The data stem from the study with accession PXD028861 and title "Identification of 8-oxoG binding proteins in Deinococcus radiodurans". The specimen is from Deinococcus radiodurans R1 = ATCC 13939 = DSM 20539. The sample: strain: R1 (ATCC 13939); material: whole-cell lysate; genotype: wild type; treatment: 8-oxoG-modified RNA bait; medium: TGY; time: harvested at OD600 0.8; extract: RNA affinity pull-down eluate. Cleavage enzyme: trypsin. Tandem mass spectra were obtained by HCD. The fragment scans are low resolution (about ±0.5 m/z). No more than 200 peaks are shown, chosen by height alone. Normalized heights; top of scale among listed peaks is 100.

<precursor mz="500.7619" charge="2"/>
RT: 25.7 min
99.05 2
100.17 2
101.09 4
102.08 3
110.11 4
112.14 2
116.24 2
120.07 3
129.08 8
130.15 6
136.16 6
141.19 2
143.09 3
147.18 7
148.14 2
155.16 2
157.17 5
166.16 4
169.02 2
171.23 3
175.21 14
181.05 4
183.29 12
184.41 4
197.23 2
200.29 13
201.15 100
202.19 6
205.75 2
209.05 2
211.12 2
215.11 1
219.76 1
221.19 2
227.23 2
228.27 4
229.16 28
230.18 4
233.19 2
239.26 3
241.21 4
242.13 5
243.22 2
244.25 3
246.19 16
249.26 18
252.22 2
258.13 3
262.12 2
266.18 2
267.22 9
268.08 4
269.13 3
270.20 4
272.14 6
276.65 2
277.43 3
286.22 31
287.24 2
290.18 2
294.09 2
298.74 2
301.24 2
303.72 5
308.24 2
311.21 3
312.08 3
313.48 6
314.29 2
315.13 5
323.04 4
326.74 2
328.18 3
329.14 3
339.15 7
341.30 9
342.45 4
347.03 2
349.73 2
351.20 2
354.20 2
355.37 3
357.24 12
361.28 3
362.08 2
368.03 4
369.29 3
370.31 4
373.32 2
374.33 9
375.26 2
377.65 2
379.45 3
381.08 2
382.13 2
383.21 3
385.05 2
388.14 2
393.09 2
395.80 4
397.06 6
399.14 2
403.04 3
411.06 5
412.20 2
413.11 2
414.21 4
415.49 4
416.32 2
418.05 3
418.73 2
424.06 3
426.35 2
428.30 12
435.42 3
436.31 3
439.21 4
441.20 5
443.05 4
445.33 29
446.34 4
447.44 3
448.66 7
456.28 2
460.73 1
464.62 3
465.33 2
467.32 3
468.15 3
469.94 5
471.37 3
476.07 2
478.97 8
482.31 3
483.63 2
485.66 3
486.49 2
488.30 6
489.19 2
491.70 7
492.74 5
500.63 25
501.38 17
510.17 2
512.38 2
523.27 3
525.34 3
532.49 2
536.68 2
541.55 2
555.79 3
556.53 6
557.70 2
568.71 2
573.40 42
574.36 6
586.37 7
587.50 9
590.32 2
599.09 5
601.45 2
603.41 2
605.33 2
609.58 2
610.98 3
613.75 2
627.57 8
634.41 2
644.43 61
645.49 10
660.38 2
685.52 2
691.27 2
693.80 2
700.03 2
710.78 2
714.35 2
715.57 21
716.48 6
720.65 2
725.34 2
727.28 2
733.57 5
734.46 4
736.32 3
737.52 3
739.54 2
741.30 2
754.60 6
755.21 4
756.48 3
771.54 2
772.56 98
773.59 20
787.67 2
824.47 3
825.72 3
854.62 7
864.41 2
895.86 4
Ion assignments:
175.21 y_1
201.15 a_2
229.16 b_2
246.19 y_2
286.22 b_3
357.24 b_4
374.33 y_3
375.26 y_3 13C
428.30 b_5
445.33 y_4
446.34 y_4 13C
573.40 y_5
574.36 y_5 13C
644.43 y_6
645.49 y_6 13C
715.57 y_7
716.48 y_7 13C
772.56 y_8
773.59 y_8 13C
Sequence: DLGAAQAQAR
Confidence: secure
Other possibilities: -
Modifications: none; Molecular formula: C40H69N15O15; Monoisotopic mass: 999.5098 Da; Mass error: -0.5 ppm; Share of listed intensity explained: 45%; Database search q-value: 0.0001; Source protein: Glutamate--tRNA ligase (gltX, Q9RX30); Residues: 138-147; Organism: Deinococcus radiodurans; Residues whose order the peaks leave open: D1-L2